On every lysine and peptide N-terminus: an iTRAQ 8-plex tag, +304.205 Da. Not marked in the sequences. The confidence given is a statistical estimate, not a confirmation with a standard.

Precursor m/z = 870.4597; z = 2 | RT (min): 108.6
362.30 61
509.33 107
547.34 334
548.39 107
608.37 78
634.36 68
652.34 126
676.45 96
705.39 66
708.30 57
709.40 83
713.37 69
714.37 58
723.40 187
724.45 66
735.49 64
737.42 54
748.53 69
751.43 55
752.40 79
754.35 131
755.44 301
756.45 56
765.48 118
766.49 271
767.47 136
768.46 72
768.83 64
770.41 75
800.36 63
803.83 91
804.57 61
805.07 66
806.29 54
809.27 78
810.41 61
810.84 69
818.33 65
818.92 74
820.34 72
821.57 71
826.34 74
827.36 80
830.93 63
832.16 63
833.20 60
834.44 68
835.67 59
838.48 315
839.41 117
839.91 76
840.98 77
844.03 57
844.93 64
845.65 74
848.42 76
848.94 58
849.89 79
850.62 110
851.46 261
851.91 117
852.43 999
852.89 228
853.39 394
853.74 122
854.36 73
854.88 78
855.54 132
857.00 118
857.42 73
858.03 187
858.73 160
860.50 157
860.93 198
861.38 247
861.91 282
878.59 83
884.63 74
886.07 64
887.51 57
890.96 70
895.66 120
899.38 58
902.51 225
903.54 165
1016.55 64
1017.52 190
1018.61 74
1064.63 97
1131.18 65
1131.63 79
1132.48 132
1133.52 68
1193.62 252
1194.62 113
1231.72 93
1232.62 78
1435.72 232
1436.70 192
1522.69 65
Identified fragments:
547.34 y(5)
676.45 y(6) +Q[Deamidated]
902.51 y(8) +II
1017.52 y(9) +D
1132.48 y(10) +D
1231.72 y(11) +V
362.30 b(1) +G
509.33 b(2) +F
608.37 b(3) +V
723.40 b(4) +D
838.48 b(5) +D
1064.63 b(7) +II
1193.62 b(8) +Q[Deamidated]
705.39 b(4)-18
820.34 b(5)-18
861.38 precursor-18(2+)
548.39 y(5) iso1
724.45 b(4) iso1
839.41 b(5) iso1
903.54 y(8) iso1
1018.61 y(9) iso1
1133.52 y(10) iso1
1194.62 b(8) iso1
1232.62 y(11) iso1
Match: GFVDDIIQ[Deamidated]PSSTR
Conf.: fairly high
Mods: deamidation on Q8 | Chemical formula: C69[13C]7H122N19[15N]O26 | Bond coverage: 7 of 12 | From protein: Propionyl-CoA carboxylase beta chain, mitochondrial (PCCB, P05166) | Location: 500-512 | Organism: Homo sapiens | Precursor neutral mass: 1738.905 Da | Residues the ladder does not order: P9-R13

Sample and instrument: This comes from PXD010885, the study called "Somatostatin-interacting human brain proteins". Source organism: Homo sapiens. Sample conditions: material: brain frontal lobe extract; clinical group: non-dementia postmortem; extract: streptavidin affinity capture eluate with biotinylated somatostatin peptide baits; mixed baits: SST28, SST14, SST14Δ7–10 control. Digested with trypsin. MS/MS on Orbitrap Fusion ETD, fragmentation by CID. MS2 resolution: low (0.5 m/z tolerance).